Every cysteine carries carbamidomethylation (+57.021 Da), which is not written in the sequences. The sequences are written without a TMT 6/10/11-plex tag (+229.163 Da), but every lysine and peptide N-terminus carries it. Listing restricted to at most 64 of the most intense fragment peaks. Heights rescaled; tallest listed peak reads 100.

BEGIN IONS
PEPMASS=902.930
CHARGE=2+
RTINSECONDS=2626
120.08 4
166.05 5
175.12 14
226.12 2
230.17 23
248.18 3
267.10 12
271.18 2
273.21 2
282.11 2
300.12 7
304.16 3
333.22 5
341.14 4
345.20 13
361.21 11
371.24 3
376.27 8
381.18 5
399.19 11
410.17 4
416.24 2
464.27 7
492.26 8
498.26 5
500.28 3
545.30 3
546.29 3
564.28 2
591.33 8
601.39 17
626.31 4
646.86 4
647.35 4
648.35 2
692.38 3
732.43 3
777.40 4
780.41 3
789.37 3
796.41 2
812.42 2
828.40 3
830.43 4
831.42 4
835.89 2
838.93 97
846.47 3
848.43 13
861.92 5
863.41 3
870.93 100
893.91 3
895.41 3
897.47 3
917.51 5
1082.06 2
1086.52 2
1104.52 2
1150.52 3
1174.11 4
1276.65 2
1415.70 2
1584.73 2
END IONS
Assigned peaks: 175.12 (y1), 564.28 (y4), 345.20 (b1), 492.26 (b2), 591.33 (b3), 692.38 (b4), 271.18 (y2-NH3), 371.24 (y3-CH4SO), 500.28 (y4-CH4SO), 789.37 (y6-NH3), 1150.52 (y9-CH4SO), 464.27 (a2), 870.93 (p-CH4SO++), 120.08 (imm. F), 230.17 (intact tag)
Best candidate: DFVTM[Oxidation]CLEEM[Oxidation]LR
Confidence in the match: 0.90
Bonds covered: 6 of 11 | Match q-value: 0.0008 | Order not shown by the fragments: M5-E8, E9-L11

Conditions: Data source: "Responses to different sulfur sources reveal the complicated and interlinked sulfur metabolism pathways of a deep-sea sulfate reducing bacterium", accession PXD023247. The sample derives from Oceanidesulfovibrio marinus. Sample details: run type: fraction series; strain: CS1; material: cells. Enzyme used for proteolysis: trypsin. Run on Q Exactive Plus, fragmented with HCD.